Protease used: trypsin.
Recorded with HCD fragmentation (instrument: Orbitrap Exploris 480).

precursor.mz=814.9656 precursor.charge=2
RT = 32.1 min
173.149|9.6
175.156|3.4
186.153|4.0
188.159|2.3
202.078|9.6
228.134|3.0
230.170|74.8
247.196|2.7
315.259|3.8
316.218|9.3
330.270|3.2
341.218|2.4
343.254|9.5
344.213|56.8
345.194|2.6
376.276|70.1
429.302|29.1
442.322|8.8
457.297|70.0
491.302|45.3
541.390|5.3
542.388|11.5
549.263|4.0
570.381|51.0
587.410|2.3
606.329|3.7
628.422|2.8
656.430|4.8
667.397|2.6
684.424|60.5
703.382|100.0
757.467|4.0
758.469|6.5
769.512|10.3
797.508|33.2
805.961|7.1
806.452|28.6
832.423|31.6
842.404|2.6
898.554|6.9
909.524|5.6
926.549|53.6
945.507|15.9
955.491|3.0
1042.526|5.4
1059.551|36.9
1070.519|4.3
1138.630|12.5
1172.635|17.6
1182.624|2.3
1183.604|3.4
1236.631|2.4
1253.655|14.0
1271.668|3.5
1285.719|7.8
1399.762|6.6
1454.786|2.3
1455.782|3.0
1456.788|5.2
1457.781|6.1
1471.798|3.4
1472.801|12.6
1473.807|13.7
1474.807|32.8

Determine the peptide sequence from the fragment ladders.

Neutral precursor mass: 1627.917 Da, from m/z 814.9656 at charge 2+.

With water plus a proton (19.018) as the starting point, the y ladder from the C-terminus reads:
y1 376.276: +357.258 = K(+229.16)
y2 491.302: +115.026 = D
y3 606.329: +115.027 = D
y4 703.382: +97.053 = P
y5 832.423: +129.041 = E
y6 945.507: +113.084 = L/I
y7 1059.551: +114.044 = N
y8 1172.635: +113.084 = L/I
y9 1285.719: +113.084 = L/I
End of the y ladder to MH+: 343.20 = N with the terminal +229.16

Starting from a proton (1.007), the b series reads from the N-terminus:
b1 344.213: +343.206 = N with the terminal +229.16
b2 457.297: +113.084 = L/I
b3 570.381: +113.084 = L/I
b4 684.424: +114.043 = N
b5 797.508: +113.084 = L/I
b6 926.549: +129.041 = E
b8 1138.630: +212.081 = maybe D + P; order not shown
b9 1253.655: +115.025 = D
Delta (MH+ - H2O - last b): 357.26 = K(+229.16)

So the match is (tmt)-NLINIEPDDK(tmt), and its mass works out to 1627.919 Da. The steps do not tell L from I, so the letters chosen there are not shown by the ladders.

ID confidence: very high, 99%
Peak assignments: y1+ = 376.276 | y2+ = 491.302 | y3+ = 606.329 | y4+ = 703.382 | y5+ = 832.423 | y6+ = 945.507 | y7+ = 1059.551 | y8+ = 1172.635 | y9+ = 1285.719 | b1+ = 344.213 | b2+ = 457.297 | b3+ = 570.381 | b4+ = 684.424 | b5+ = 797.508 | b6+ = 926.549 | b8+ = 1138.630 | b9+ = 1253.655 | y7-NH3+ = 1042.526 | b4-NH3+ = 667.397 | b6-NH3+ = 909.524 | b9-NH3+ = 1236.631 | a1+ = 316.218 | a2+ = 429.302 | a3+ = 542.388 | a4+ = 656.430 | a5+ = 769.512 | a6+ = 898.554 | p-H2O++ = 805.961 | p-NH3++ = 806.452 | int IN = 228.134 | int LIN = 341.218 | whole tag = 230.170